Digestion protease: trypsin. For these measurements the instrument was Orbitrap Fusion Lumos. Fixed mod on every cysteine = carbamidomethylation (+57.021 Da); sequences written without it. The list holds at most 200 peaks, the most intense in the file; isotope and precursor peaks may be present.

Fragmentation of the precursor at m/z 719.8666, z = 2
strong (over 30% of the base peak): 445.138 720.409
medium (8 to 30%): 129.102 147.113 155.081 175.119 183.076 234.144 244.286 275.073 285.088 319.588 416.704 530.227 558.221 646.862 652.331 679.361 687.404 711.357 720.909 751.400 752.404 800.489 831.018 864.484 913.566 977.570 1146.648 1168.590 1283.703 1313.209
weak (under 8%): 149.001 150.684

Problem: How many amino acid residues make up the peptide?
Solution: Length: 13 residues.

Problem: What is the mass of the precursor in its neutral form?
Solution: Take the m/z, subtract 1.00728, multiply what remains by 2, and you get 1437.719 Da.

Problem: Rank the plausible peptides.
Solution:
* QADM[+15.9949]LLVM[+15.9949]GTISK (confidence 0.99)

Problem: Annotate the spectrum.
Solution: 445.138 is b4-NH3, 751.400 is y7, 652.331 is y6, 864.484 is y8, 234.144 is y2, 752.404 is y7 13C, 711.357 is p-NH3 2+, 687.404 is y7-CH4SO, 913.566 is y9-CH4SO, 147.113 is y1, 800.489 is y8-CH4SO, 977.570 is y9, 129.102 is y1-H2O, 558.221 is b5-NH3, 183.076 is b2-NH3

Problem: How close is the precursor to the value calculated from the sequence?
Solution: Expected m/z 719.8676; deviation -1.5 ppm.

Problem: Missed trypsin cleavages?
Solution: No missed sites.

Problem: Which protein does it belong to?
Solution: NADH-quinone oxidoreductase subunit B (nuoB, A5FKI9), residues 75 to 87.

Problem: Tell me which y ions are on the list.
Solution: y1, y2, y6, y7, y8 and y9.